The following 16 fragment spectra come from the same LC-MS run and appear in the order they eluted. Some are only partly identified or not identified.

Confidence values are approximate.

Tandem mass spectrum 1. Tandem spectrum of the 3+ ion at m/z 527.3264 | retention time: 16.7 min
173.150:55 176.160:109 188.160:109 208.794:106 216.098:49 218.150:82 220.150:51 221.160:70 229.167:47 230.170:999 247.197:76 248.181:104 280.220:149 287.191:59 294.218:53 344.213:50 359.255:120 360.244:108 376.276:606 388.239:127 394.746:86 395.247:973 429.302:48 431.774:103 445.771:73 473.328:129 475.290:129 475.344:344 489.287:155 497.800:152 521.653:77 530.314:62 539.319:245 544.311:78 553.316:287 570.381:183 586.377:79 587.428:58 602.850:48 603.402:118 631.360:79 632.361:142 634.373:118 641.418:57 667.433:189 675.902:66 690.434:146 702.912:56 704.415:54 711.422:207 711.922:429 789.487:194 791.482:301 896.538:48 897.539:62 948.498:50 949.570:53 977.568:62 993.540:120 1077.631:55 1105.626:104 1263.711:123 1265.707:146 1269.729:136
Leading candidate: [TMT6plex]-K[TMT6plex]SDTSQVK[TMT6plex]
Confidence: 99%
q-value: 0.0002
Measured neutral mass: 1578.957 Da
Residues the ladder does not order: S2-D3
Fragment assignments: 216.098 = internal SQ, 230.170 = whole tag, 294.218 = b1^2, 376.276 = y1, 395.247 = b3^2, 445.771 = b4^2, 475.344 = y2, 489.287 = b5^2, 521.653 = parent-NH3^3, 544.311 = b6-H2O^2, 553.316 = b6^2, 586.377 = y3-NH3, 587.428 = b1, 602.850 = b7^2, 603.402 = y3, 690.434 = y4, 789.487 = b3, 791.482 = y5, 949.570 = a5, 977.568 = b5, 993.540 = y7, 1077.631 = a6, 1105.626 = b6

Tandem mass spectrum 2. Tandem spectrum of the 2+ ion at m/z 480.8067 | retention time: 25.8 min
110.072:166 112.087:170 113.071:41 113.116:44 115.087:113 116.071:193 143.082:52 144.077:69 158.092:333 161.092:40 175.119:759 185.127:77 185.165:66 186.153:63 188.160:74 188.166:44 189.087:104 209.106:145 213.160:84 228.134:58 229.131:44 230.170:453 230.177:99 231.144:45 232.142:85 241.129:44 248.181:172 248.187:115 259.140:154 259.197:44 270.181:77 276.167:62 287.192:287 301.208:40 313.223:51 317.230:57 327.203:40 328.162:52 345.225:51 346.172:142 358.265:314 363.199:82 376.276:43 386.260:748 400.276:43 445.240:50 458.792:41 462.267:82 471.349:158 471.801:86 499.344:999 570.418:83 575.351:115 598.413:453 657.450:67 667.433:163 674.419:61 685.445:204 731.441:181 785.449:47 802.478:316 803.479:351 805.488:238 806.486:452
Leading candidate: [TMT6plex]-GVIVSTR
Confidence: 99%
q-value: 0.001
Measured neutral mass: 959.599 Da
Residues the ladder does not order: none
Fragment assignments: 112.087 = imm. R-NH3, 158.092 = y1-NH3, 161.092 = internal ST-CO, 175.119 = y1, 185.165 = internal VI-CO, 189.087 = internal ST, 213.160 = internal VI, 230.170 = whole tag, 259.140 = y2-NH3, 259.197 = a1, 276.167 = y2, 287.192 = b1, 346.172 = y3-NH3, 358.265 = a2, 363.199 = y3, 386.260 = b2, 445.240 = y4-NH3, 462.267 = y4, 471.349 = a3, 471.801 = parent-H2O^2, 499.344 = b3, 570.418 = a4, 575.351 = y5, 598.413 = b4, 657.450 = a5, 667.433 = b5-H2O, 674.419 = y6, 685.445 = b5

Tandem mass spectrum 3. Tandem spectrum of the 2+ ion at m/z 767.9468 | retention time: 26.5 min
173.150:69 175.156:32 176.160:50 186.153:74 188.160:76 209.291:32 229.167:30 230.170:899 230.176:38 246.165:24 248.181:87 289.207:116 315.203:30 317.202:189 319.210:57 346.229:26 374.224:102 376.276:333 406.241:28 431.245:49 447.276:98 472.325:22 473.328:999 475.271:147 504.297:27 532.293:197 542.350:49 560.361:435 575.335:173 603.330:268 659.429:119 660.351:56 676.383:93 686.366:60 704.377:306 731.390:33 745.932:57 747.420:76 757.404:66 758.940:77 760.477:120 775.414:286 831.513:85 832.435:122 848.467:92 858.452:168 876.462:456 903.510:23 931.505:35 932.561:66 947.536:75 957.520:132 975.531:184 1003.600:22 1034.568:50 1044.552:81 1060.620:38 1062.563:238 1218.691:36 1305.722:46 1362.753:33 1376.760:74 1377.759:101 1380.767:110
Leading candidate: [TMT6plex]-SGTGATATVSPK[TMT6plex]
Confidence: 99%
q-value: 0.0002
Measured neutral mass: 1533.879 Da
Residues the ladder does not order: none
Fragment assignments: 230.170 = whole tag, 289.207 = a1, 317.202 = b1, 346.229 = a2, 374.224 = b2, 376.276 = y1, 447.276 = a3, 473.328 = y2, 475.271 = b3, 504.297 = a4, 532.293 = b4, 542.350 = y3-H2O, 560.361 = y3, 575.335 = a5, 603.330 = b5, 659.429 = y4, 676.383 = a6, 686.366 = b6-H2O, 704.377 = b6, 747.420 = a7, 757.404 = b7-H2O, 758.940 = parent-H2O^2, 760.477 = y5, 775.414 = b7, 831.513 = y6, 848.467 = a8, 858.452 = b8-H2O, 876.462 = b8, 932.561 = y7, 947.536 = a9, 957.520 = b9-H2O, 975.531 = b9, 1003.600 = y8, 1034.568 = a10, 1044.552 = b10-H2O, 1060.620 = y9, 1062.563 = b10, 1218.691 = y11

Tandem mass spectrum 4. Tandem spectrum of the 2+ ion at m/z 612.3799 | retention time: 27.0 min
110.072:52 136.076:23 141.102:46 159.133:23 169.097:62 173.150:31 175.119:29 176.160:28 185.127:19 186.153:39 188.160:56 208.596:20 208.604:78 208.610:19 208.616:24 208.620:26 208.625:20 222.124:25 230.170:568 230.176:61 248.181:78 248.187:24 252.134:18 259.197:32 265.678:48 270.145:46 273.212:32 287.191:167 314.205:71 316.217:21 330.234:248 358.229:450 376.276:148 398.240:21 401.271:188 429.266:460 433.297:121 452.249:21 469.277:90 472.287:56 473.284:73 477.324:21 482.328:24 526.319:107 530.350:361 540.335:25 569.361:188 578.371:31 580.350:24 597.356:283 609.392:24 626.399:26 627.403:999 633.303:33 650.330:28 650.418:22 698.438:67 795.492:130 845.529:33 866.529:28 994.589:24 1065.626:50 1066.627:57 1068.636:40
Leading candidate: [TMT6plex]-GAAPAPPGK[TMT6plex]
Confidence: 99%
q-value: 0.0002
Measured neutral mass: 1222.745 Da
Residues the ladder does not order: none
Fragment assignments: 141.102 = internal AP-CO, 169.097 = internal AP, 230.170 = whole tag, 252.134 = internal PPG, 259.197 = a1, 287.191 = b1, 314.205 = y4^2, 330.234 = a2, 358.229 = b2, 376.276 = y1, 401.271 = a3, 429.266 = b3, 433.297 = y2, 526.319 = b4, 530.350 = y3, 569.361 = a5, 597.356 = b5, 609.392 = y4-H2O, 627.403 = y4, 698.438 = y5, 795.492 = y6, 866.529 = y7

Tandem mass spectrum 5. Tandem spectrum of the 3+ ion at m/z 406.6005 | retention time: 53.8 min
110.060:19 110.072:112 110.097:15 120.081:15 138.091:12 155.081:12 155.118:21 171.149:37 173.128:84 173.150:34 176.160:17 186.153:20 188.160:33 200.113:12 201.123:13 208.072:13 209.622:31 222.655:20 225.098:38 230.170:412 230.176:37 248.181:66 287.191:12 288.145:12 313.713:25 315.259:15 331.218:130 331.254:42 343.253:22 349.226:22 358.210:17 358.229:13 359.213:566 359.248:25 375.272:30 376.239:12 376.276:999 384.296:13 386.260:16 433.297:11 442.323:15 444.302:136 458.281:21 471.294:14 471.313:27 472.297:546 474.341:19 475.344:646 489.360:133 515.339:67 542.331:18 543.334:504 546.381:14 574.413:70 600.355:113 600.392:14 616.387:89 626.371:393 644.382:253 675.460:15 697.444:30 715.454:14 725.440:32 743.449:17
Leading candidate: [TMT6plex]-EIATVVK[TMT6plex]
Confidence: 99%
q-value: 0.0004
Measured neutral mass: 1216.780 Da
Residues the ladder does not order: none
Fragment assignments: 173.128 = internal TV-CO, 201.123 = internal TV, 230.170 = whole tag, 331.218 = a1, 359.213 = b1, 359.248 = y1-NH3, 376.276 = y1, 444.302 = a2, 472.297 = b2, 475.344 = y2, 515.339 = a3, 543.334 = b3, 574.413 = y3, 616.387 = a4, 626.371 = b4-H2O, 644.382 = b4, 675.460 = y4, 715.454 = a5, 725.440 = b5-H2O, 743.449 = b5

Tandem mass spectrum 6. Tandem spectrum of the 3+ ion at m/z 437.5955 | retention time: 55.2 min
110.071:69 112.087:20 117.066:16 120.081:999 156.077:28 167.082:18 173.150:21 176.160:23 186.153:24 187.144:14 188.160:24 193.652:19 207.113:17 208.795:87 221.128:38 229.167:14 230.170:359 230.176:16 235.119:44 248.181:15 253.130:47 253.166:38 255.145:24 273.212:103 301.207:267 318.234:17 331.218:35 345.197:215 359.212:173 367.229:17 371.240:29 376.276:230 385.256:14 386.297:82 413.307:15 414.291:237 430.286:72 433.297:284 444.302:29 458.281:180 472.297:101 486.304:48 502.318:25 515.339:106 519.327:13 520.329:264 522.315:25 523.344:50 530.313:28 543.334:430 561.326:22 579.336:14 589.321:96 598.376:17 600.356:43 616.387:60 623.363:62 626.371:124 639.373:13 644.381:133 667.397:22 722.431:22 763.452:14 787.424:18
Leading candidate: [TMT6plex]-AIETFSGK[TMT6plex]
Confidence: 99%
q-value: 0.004
Measured neutral mass: 1309.765 Da
Residues the ladder does not order: none
Fragment assignments: 120.081 = imm. F, 230.170 = whole tag, 273.212 = a1, 301.207 = b1, 376.276 = y1, 386.297 = a2, 414.291 = b2, 433.297 = y2, 502.318 = y3-H2O, 515.339 = a3, 520.329 = y3, 543.334 = b3, 616.387 = a4, 626.371 = b4-H2O, 644.381 = b4, 667.397 = y4

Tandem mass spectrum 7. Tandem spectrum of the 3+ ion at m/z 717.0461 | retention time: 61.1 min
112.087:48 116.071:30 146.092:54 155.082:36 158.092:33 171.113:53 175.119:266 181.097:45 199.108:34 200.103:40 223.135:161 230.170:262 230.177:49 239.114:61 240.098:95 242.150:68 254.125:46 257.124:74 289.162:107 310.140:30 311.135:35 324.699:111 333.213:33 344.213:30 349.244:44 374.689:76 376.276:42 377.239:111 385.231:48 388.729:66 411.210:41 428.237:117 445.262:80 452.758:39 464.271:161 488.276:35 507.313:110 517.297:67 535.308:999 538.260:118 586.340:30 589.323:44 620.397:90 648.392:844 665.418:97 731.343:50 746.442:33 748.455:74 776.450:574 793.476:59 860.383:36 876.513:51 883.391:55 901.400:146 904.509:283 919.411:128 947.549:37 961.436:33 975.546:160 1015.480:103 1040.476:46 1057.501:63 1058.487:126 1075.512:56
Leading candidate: [TMT6plex]-FSALQQAVPTESTDNRR
Confidence: 99%
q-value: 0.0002
Measured neutral mass: 2148.116 Da
Residues the ladder does not order: P9-E11, S12-D14, N15-R16
Fragment assignments: 112.087 = imm. R-NH3, 158.092 = y1-NH3, 171.113 = internal AV, 175.119 = y1, 181.097 = internal PT-H2O, 199.108 = internal PT, 200.103 = internal QA, 223.135 = y3^2, 230.170 = whole tag, 242.150 = internal LQ, 257.124 = internal QQ, 349.244 = a1, 374.689 = y6^2, 377.239 = b1, 428.237 = y3-NH3, 445.262 = y3, 464.271 = b2, 507.313 = a3, 517.297 = b3-H2O, 535.308 = b3, 538.260 = y9^2, 620.397 = a4, 648.392 = b4, 731.343 = y6-NH3, 748.455 = a5, 776.450 = b5, 860.383 = y7-NH3, 876.513 = a6, 904.509 = b6, 947.549 = a7, 961.436 = y8-NH3, 975.546 = b7, 1057.501 = y9-H2O, 1058.487 = y9-NH3, 1075.512 = y9

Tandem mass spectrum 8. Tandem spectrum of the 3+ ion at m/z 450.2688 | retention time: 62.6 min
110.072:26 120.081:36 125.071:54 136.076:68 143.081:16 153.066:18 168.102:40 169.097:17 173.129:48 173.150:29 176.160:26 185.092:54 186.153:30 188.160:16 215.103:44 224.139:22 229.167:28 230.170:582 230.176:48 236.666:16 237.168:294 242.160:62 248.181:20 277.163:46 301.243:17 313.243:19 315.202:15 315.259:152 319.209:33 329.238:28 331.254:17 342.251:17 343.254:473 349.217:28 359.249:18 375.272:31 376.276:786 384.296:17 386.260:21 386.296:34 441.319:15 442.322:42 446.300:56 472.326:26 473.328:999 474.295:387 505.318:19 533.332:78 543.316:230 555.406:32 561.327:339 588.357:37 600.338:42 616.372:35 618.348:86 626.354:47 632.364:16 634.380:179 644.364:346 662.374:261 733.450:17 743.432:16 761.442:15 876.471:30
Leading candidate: [TMT6plex]-LMSTVDPK[TMT6plex]
Confidence: 99%
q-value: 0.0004
Measured neutral mass: 1347.785 Da
Residues the ladder does not order: none
Fragment assignments: 215.103 = internal VD, 230.170 = whole tag, 237.168 = y2^2, 315.259 = a1, 343.254 = b1, 359.249 = y1-NH3, 376.276 = y1, 446.300 = a2, 473.328 = y2, 474.295 = b2, 533.332 = a3, 543.316 = b3-H2O, 561.327 = b3, 588.357 = y3, 634.380 = a4, 644.364 = b4-H2O, 662.374 = b4, 733.450 = a5, 743.432 = b5-H2O, 761.442 = b5, 876.471 = b6

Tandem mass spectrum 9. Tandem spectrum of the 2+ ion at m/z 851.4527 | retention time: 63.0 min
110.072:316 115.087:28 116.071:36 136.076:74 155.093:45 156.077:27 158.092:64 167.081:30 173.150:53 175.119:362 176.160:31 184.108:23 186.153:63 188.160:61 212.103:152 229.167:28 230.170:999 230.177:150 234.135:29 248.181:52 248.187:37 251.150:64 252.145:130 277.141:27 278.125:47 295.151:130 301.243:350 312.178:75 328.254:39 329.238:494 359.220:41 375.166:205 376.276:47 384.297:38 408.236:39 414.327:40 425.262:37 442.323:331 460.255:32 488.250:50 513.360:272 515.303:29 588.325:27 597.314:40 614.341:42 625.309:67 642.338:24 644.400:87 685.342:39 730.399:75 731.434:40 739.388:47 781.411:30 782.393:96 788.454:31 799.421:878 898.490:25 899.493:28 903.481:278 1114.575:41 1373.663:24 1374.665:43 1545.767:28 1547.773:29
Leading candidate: [TMT6plex]-VLAMSGDPNYLHR
Confidence: 99%
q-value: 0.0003
Measured neutral mass: 1700.891 Da
Residues the ladder does not order: P8-N9
Fragment assignments: 110.072 = imm. H, 136.076 = imm. Y, 158.092 = y1-NH3, 175.119 = y1, 184.108 = internal PN-CO, 212.103 = internal PN, 230.170 = whole tag, 251.150 = internal LH, 295.151 = y2-NH3, 301.243 = a1, 312.178 = y2, 329.238 = b1, 375.166 = internal PNY, 408.236 = y3-NH3, 414.327 = a2, 425.262 = y3, 442.323 = b2, 488.250 = internal PNYL, 513.360 = b3, 588.325 = y4, 625.309 = internal PNYLH, 644.400 = b4, 685.342 = y5-NH3, 731.434 = b5, 782.393 = y6-NH3, 788.454 = b6, 799.421 = y6, 903.481 = b7, 1114.575 = b9, 1373.663 = y12

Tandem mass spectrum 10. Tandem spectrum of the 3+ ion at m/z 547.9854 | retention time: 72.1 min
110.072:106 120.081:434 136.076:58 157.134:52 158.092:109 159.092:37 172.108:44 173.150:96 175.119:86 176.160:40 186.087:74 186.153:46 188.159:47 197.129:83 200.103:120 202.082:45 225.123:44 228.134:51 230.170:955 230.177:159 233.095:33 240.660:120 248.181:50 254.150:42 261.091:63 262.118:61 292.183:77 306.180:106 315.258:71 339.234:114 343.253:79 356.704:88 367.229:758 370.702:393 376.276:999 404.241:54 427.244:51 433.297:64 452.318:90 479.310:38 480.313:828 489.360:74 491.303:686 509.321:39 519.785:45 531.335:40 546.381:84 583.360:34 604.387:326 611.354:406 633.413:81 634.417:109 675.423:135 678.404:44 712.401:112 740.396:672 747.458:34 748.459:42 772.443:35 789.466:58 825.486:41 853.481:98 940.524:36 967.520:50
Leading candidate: [TMT6plex]-HLMELNALDK[TMT6plex]
Confidence: 99%
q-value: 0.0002
Measured neutral mass: 1640.934 Da
Residues the ladder does not order: none
Fragment assignments: 110.072 = imm. H, 158.092 = internal NA-CO, 186.087 = internal NA, 228.134 = internal LN, 230.170 = whole tag, 233.095 = internal ME-CO, 240.660 = b2^2, 261.091 = internal ME, 306.180 = b3^2, 339.234 = a1, 367.229 = b1, 370.702 = b4^2, 376.276 = y1, 427.244 = b5^2, 452.318 = a2, 480.313 = b2, 491.303 = y2, 519.785 = b7^2, 583.360 = a3, 604.387 = y3, 611.354 = b3, 675.423 = y4, 712.401 = a4, 740.396 = b4, 772.443 = y5-NH3, 789.466 = y5, 825.486 = a5, 853.481 = b5, 967.520 = b6

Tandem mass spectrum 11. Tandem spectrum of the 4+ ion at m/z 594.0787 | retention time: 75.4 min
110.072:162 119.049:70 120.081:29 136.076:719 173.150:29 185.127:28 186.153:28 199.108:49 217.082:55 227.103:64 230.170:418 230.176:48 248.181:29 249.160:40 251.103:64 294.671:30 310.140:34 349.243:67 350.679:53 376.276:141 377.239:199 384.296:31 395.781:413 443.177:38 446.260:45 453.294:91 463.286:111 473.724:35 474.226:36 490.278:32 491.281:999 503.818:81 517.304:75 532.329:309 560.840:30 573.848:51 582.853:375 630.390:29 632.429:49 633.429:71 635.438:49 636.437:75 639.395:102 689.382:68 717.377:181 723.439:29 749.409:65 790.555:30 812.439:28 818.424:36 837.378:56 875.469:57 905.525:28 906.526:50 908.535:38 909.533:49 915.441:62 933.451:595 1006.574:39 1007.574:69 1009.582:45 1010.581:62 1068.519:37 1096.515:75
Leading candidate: [TMT6plex]-FNPETDYLTGTDGK[TMT6plex]K[TMT6plex]
Confidence: 99%
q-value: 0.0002
Measured neutral mass: 2372.286 Da
Residues the ladder does not order: P3-E4, G13-K14
Fragment assignments: 120.081 = imm. F, 136.076 = imm. Y, 199.108 = internal PE-CO, 217.082 = internal TD, 227.103 = internal PE, 230.170 = whole tag, 349.243 = a1, 376.276 = y1, 377.239 = b1, 395.781 = y3^2, 443.177 = internal PETD, 453.294 = y4^2, 463.286 = a2, 491.281 = b2, 503.818 = y5^2, 532.329 = y6^2, 573.848 = y7-H2O^2, 582.853 = y7^2, 630.390 = y8-H2O^2, 639.395 = y8^2, 689.382 = a4, 717.377 = b4, 790.555 = y3, 818.424 = b5, 915.441 = b6-H2O, 933.451 = b6, 1068.519 = a7, 1096.515 = b7

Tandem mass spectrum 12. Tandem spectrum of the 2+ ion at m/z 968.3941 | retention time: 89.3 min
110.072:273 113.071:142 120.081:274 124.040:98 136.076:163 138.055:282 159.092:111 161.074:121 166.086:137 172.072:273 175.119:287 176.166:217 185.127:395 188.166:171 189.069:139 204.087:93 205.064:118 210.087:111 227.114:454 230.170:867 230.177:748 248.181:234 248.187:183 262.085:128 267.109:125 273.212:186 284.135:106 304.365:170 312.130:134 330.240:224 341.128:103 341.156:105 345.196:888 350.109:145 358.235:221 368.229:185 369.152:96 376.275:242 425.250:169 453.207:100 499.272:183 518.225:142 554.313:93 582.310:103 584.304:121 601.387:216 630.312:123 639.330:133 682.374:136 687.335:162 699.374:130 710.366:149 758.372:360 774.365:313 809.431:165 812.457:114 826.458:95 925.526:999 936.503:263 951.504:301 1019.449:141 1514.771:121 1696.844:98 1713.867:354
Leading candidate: [TMT6plex]-DPGMGAM[Oxidation]GGM[Oxidation]GGGMGGGMF
Confidence: 35%
Lower-ranked matches: [TMT6plex]-DPGMGAM[Oxidation]GGMGGGM[Oxidation]GGGMF [25%]; [TMT6plex]-DPGMGAM[Oxidation]GGMGGGMGGGM[Oxidation]F [25%]
The site of the modification is ambiguous.
Measured neutral mass: 1934.774 Da
Fragment assignments, assuming the first: 120.081 = imm. F, 166.086 = y1, 230.170 = whole tag, 345.196 = b1, 499.272 = b3, 630.312 = b4, 687.335 = b5, 758.372 = b6, 1019.449 = b9

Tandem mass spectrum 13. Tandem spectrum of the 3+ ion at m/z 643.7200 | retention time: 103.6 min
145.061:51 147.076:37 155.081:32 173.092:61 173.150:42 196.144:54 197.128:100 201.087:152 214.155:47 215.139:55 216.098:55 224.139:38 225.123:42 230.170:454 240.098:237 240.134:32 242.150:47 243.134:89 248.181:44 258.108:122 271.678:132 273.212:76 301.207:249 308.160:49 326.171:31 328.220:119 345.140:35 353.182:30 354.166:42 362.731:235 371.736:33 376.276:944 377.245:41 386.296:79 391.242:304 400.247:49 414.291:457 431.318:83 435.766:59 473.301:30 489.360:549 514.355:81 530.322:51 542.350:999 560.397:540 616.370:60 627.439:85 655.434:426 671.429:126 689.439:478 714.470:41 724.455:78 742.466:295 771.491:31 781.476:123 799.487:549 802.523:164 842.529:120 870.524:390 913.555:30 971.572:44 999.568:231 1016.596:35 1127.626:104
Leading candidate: [TMT6plex]-AIQLSGAEQLEALK[TMT6plex]
Confidence: 99%
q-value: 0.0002
Measured neutral mass: 1928.138 Da
Residues the ladder does not order: none
Fragment assignments: 145.061 = internal SG, 173.092 = internal AE-CO, 201.087 = internal AE, 214.155 = internal IQ-CO, 215.139 = internal LE-CO, 216.098 = internal SGA, 225.123 = internal LE-H2O, 230.170 = whole tag, 240.098 = internal EQ-H2O, 242.150 = internal IQ, 243.134 = internal LE, 258.108 = internal EQ, 273.212 = a1, 301.207 = b1, 345.140 = internal SGAE, 376.276 = y1, 386.296 = a2, 414.291 = b2, 489.360 = y2, 514.355 = a3, 542.350 = b3, 560.397 = y3, 627.439 = a4, 655.434 = b4, 671.429 = y4-H2O, 689.439 = y4, 714.470 = a5, 724.455 = b5-H2O, 742.466 = b5, 771.491 = a6, 781.476 = b6-H2O, 799.487 = b6, 802.523 = y5, 842.529 = a7, 870.524 = b7, 913.555 = y6-NH3, 971.572 = a8, 999.568 = b8, 1127.626 = b9

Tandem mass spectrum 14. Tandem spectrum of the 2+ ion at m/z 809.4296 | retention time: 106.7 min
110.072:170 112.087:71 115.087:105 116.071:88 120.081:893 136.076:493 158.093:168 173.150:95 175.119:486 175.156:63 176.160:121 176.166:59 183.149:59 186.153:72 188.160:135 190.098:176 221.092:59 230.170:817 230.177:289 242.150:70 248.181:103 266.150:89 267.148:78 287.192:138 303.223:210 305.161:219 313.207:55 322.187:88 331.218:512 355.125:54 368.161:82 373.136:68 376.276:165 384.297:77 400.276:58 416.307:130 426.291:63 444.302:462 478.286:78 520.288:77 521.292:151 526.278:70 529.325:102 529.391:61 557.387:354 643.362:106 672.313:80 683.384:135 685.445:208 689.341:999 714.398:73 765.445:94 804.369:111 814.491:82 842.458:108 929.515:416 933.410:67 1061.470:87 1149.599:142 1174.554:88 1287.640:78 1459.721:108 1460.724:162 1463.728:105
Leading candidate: [TMT6plex]-TLLQEDYGFFR
Confidence: 99%
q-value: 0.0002
Measured neutral mass: 1616.845 Da
Residues the ladder does not order: none
Fragment assignments: 112.087 = imm. R-NH3, 120.081 = imm. F, 136.076 = imm. Y, 158.093 = y1-NH3, 175.119 = y1, 221.092 = internal YG, 230.170 = whole tag, 242.150 = internal LQ, 303.223 = a1, 305.161 = y2-NH3, 322.187 = y2, 331.218 = b1, 355.125 = internal QED-H2O, 368.161 = internal YGF, 373.136 = internal QED, 416.307 = a2, 426.291 = b2-H2O, 444.302 = b2, 526.278 = y4, 529.391 = a3, 557.387 = b3, 672.313 = y5-NH3, 685.445 = b4, 689.341 = y5, 804.369 = y6, 814.491 = b5, 929.515 = b6, 933.410 = y7, 1061.470 = y8, 1149.599 = b8, 1174.554 = y9, 1287.640 = y10

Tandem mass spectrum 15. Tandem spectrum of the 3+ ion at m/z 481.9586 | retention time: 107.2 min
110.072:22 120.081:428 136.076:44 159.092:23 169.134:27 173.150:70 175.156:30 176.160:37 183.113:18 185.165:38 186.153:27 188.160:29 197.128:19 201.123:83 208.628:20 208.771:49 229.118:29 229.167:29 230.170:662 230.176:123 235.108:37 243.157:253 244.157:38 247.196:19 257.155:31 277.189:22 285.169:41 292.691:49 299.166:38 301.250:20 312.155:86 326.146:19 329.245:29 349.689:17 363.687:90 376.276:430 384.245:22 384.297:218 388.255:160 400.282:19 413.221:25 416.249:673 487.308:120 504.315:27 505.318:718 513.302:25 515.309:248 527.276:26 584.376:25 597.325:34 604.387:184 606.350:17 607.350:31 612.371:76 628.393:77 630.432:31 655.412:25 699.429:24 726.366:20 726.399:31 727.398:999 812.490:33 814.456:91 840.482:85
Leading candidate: [TMT6plex]-WPVDLVEK[TMT6plex]
Confidence: 99%
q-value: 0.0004
Measured neutral mass: 1442.854 Da
Residues the ladder does not order: none
Fragment assignments: 159.092 = imm. W, 169.134 = internal PV-CO, 197.128 = internal PV, 201.123 = internal DL-CO, 229.118 = internal DL, 230.170 = whole tag, 244.157 = y2-H2O^2, 312.155 = internal PVD, 376.276 = y1, 388.255 = a1, 416.249 = b1, 487.308 = y2-H2O, 505.318 = y2, 513.302 = b2, 584.376 = a3, 604.387 = y3, 612.371 = b3, 727.398 = b4, 812.490 = a5, 840.482 = b5

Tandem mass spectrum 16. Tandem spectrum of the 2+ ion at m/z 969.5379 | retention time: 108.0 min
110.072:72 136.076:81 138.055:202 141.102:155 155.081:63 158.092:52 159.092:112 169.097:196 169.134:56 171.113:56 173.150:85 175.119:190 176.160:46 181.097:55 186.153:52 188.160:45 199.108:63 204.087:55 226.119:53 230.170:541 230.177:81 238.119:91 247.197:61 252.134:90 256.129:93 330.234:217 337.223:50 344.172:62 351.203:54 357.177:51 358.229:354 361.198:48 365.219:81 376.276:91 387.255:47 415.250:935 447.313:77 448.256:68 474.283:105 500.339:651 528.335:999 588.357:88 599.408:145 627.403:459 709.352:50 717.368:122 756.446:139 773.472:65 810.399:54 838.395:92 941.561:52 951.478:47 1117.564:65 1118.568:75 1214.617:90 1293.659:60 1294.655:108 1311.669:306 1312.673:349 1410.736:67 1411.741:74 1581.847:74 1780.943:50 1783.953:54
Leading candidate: [TMT6plex]-QGIVPPGLTENELWR
Confidence: 99%
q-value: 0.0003
Measured neutral mass: 1937.061 Da
Residues the ladder does not order: G7-E10, N11-E12
Fragment assignments: 155.081 = internal PG, 158.092 = y1-NH3, 159.092 = imm. W, 171.113 = internal GI, 175.119 = y1, 230.170 = whole tag, 252.134 = internal PPG, 330.234 = a1, 344.172 = y2-NH3, 351.203 = internal VPPG, 357.177 = internal NEL, 358.229 = b1, 361.198 = y2, 365.219 = internal PPGL, 387.255 = a2, 415.250 = b2, 474.283 = y3, 500.339 = a3, 528.335 = b3, 599.408 = a4, 627.403 = b4, 717.368 = y5, 1117.564 = y9, 1118.568 = y9 isotope, 1214.617 = y10, 1293.659 = y11-H2O, 1311.669 = y11, 1312.673 = y11 isotope, 1410.736 = y12, 1411.741 = y12 isotope

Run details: Sample from Homo sapiens. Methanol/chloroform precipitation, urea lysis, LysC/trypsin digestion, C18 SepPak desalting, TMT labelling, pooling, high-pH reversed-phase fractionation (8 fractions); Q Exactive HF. The digesting enzyme was trypsin. MS2 spectra: HCD, acquired on Q Exactive HF.